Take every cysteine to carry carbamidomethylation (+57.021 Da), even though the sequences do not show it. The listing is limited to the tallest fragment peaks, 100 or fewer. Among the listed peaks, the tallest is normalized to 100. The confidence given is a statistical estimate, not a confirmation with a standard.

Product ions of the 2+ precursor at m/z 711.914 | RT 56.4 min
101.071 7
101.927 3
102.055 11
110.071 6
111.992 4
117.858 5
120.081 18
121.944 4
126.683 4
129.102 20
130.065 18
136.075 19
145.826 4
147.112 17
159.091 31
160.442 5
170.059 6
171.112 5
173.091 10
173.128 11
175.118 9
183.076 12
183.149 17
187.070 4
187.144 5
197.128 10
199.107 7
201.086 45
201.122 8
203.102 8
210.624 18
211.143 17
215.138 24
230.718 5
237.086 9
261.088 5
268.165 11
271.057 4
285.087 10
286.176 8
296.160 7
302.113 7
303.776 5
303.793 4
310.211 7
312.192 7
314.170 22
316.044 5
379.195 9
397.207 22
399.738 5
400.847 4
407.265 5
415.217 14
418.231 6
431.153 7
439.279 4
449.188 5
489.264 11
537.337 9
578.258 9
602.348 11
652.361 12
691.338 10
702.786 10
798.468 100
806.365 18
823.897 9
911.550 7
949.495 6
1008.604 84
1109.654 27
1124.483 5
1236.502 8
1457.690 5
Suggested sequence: EAITPIPVIQVDK
Confidence: 99%
Molecular formula: C65H111N15O20
Theoretical neutral mass: 1421.8130 Da
Explained intensity: 61%
Bond coverage: 8 of 12
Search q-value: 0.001
Protein: Branchpoint-bridging protein (LOC116298489, A0A6P8IBH1)
Protein positions: 341-353
Order taken from the database: E1-A2, P7-V8, Q10-D12
Fragment assignments:
y7 798.468
y9 1008.604
b2 201.086
y10 1109.654
int(IT) 215.138
b4-H2O 397.207
b3 314.170
y1-H2O 129.102
int(PI) 211.143
int(PI-CO) 183.149
y1 147.112
b4 415.217
b2-H2O 183.076
int(PVIQVD) 652.361
y5 602.348
y4 489.264
a1 102.055
a2 173.091
int(PV) 197.128
int(PVIQV) 537.337
a3 286.176
int(ITP) 312.192
int(IPV) 310.211
Q immonium 101.071
y8 911.550
int(TP) 199.107
b3-H2O 296.160
int(IT-CO) 187.144
int(TP-CO) 171.112
y7^2+ 399.738
int(PIPV) 407.265

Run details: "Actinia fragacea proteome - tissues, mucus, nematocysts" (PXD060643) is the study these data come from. This sample is of Actinia fragacea origin. Conditions of this sample: extract: SDT buffer protein extract, trypsin digest. The peptides result from digestion with trypsin. Fragmentation by HCD; spectra measured on Q Exactive HF.